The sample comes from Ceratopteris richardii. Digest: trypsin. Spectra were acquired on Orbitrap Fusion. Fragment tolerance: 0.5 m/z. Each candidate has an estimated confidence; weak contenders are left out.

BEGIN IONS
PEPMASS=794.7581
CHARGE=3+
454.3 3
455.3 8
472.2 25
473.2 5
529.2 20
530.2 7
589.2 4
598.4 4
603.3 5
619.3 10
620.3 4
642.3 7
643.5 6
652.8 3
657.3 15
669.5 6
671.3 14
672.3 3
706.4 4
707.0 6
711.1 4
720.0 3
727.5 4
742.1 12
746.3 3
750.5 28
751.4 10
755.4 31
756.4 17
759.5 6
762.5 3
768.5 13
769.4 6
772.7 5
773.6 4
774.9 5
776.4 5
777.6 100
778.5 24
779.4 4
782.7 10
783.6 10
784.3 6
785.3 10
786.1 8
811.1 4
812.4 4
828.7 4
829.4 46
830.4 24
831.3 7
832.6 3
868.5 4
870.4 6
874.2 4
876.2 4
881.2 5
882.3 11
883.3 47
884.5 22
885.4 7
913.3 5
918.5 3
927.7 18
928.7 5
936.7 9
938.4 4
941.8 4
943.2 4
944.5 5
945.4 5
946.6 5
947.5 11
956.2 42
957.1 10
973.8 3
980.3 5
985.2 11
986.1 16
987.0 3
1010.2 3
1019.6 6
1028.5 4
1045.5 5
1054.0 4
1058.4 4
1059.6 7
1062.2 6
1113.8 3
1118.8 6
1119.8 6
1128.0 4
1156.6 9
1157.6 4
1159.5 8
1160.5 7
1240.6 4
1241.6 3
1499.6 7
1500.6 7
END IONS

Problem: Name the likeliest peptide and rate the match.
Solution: RWADIIKPGSVNTDPIFPNNK [very high]

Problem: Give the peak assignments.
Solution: y4-NH3 at 455.3 | y4 at 472.2 | y4 iso1 at 473.2 | b4 at 529.2 | b4 iso1 at 530.2 | y5 at 619.3 | y5 iso1 at 620.3 | b5 at 642.3 | y18+++ at 657.3 | y14++ at 750.5 | b6 at 755.4 | b6 iso1 at 756.4 | b14-H2O++ at 768.5 | b14++ at 777.6 | y7-NH3 at 812.4 | y7 at 829.4 | y7 iso1 at 830.4 | b16++ at 882.3 | b7 at 883.3 | b7 iso1 at 884.5 | y17++ at 927.7 | y8 at 944.5 | b17++ at 956.2 | y18++ at 985.2 | y9 at 1045.5 | y10 at 1159.5 | y10 iso1 at 1160.5 | y14 at 1499.6 | y14 iso1 at 1500.6

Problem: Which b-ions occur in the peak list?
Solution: b4, b5, b6, b7, b14, b16 and b17.

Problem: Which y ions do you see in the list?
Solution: y4, y5, y7, y8, y9, y10, y14, y17 and y18.

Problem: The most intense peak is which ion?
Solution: Ion: b14++. m/z: 777.6. Corresponds to the first 14 residues (RWADIIKPGSVNTD), charge 2+.